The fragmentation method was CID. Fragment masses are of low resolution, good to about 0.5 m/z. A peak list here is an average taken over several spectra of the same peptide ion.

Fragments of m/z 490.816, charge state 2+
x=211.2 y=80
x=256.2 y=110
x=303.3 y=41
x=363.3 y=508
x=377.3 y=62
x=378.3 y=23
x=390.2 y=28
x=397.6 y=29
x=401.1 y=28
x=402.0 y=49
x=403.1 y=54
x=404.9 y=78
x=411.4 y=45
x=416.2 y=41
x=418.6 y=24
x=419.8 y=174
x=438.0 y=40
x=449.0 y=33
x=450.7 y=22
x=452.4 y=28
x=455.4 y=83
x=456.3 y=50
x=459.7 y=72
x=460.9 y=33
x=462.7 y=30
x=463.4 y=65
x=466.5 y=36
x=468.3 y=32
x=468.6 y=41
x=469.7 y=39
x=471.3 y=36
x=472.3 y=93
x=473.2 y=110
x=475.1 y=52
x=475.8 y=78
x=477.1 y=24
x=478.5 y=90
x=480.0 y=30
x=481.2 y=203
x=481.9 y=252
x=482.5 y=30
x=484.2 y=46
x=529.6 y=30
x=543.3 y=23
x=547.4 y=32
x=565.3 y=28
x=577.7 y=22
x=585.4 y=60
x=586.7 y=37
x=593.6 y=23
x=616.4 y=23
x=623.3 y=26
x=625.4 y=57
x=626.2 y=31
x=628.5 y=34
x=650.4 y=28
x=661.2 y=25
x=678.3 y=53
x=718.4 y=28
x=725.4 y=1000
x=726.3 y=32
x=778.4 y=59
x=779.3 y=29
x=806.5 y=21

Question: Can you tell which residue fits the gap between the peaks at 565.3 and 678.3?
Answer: It works out to 113.0, which fits leucine or isoleucine (L/I) (residue mass 113.1).

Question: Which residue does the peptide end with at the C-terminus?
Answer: R, that is, arginine.

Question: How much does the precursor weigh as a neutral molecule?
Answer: Computed: 979.617 Da. Method: (m/z − 1.00728) × 2.

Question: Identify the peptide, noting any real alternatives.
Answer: AAIPVLLQR
Confidence in the match: 0.99

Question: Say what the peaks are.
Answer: 256.2 -> b3, 363.3 -> y6^2, 416.2 -> y3, 419.8 -> y7^2, 455.4 -> y8^2, 481.9 -> p-H2O^2, 547.4 -> b6-H2O, 565.3 -> b6, 678.3 -> b7, 725.4 -> y6, 726.3 -> y6 isotope, 806.5 -> b8

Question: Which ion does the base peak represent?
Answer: Peak m/z 725.4 -> y6: the last 6 residues (PVLLQR), charge 1+.

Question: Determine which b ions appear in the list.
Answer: b3, b6, b7 and b8.

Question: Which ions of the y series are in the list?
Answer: y3, y6, y7 and y8.